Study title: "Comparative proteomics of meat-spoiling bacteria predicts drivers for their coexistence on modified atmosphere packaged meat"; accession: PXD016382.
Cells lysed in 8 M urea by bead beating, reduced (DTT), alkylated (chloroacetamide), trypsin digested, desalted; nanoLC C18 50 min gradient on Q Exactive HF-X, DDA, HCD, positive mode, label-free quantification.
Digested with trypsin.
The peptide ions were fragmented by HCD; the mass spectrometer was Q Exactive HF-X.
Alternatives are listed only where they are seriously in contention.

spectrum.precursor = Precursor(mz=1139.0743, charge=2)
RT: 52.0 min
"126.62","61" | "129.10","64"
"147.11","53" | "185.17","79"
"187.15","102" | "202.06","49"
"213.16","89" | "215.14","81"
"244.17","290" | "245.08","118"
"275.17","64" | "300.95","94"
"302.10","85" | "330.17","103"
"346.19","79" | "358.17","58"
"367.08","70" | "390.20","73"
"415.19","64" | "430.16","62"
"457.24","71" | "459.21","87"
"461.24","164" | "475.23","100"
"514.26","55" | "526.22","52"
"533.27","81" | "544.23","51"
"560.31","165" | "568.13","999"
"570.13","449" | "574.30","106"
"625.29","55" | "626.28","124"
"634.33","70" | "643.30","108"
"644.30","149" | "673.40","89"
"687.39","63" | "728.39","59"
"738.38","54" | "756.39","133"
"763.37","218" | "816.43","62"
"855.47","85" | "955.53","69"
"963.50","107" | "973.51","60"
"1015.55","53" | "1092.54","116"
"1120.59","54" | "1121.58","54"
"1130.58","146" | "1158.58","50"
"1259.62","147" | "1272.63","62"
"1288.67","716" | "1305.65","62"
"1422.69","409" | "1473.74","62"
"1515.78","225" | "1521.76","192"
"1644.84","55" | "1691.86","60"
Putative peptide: VLEDEGLVYEDNEVIVADGAK, 99%
PTMs: none | Molecular formula: C99H157N23O38 | Calculated monoisotopic mass: 2276.1060 Da | Precursor error: +12.3 ppm | Matched intensity: 32% | Backbone bonds with an ion: 15 of 20 | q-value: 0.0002 | Protein match: Aminotransferase (RAK27_17660, A0AAW9K716) | Position in protein: 82-102 | Taxon: Carnobacterium maltaromaticum | Precursor neutral mass: 2276.134 Da | Residues the ladder does not order: V1-L2, E3-D4, N12-V14, G19-A20
Ions assigned:
129.10: y(1)-H2O
147.11: y(1)
185.17: a(2)
213.16: b(2)
275.17: y(3)
302.10: internal-DEG
390.20: y(4)
415.19: internal-DEGL
457.24: b(4)
461.24: y(5)
560.31: y(6)
625.29: b(6)-H2O
643.30: b(6)
673.40: y(7)
728.39: a(7)
738.38: b(7)-H2O
756.39: b(7)
855.47: b(8)
1015.55: y(10)
1130.58: y(11)
1259.62: y(12)
1422.69: y(13)
1521.76: y(14)
1691.86: y(16)